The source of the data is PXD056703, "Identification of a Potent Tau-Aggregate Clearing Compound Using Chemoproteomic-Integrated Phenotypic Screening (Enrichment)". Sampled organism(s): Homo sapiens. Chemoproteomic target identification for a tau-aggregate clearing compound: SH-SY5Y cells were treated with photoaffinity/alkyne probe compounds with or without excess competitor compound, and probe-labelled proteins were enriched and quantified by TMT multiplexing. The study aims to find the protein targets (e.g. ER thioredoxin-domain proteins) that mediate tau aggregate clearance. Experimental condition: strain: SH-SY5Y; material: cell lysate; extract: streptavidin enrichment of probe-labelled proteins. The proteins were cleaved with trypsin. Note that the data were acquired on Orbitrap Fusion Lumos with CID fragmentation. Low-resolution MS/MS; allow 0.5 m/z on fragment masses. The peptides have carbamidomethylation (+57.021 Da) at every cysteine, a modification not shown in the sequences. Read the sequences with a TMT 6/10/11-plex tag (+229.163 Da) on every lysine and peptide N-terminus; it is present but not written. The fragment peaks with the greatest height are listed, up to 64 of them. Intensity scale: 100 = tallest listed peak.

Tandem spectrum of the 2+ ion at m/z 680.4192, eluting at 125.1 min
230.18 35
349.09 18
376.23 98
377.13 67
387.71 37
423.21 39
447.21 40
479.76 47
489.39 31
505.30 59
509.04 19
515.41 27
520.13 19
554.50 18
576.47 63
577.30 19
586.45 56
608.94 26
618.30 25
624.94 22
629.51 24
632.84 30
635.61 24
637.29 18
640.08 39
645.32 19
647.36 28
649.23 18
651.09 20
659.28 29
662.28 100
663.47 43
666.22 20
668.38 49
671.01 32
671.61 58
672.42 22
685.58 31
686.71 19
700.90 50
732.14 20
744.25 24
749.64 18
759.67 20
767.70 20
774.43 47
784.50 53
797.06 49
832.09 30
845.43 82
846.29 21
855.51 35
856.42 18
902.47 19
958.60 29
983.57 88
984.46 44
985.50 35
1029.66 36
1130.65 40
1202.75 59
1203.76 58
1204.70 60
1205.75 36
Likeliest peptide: FQAVVALAVGR
Est. probability: 99%
Calculated monoisotopic mass: 1358.8237 Da; Precursor error: +0.1 ppm; Matched intensity: 34%; Bond coverage: 8 of 10; Organism: Homo sapiens
Annotation: 349.09 -> a1 | 505.30 -> b2 | 515.41 -> y5 | 576.47 -> b3 | 577.30 -> b3 isotope | 586.45 -> y6 | 647.36 -> a4 | 671.61 -> precursor-H2O^2+ | 685.58 -> y7 | 774.43 -> b5 | 784.50 -> y8 | 845.43 -> b6 | 846.29 -> b6 isotope | 855.51 -> y9 | 856.42 -> y9 isotope | 958.60 -> b7 | 983.57 -> y10 | 984.46 -> y10 isotope | 1029.66 -> b8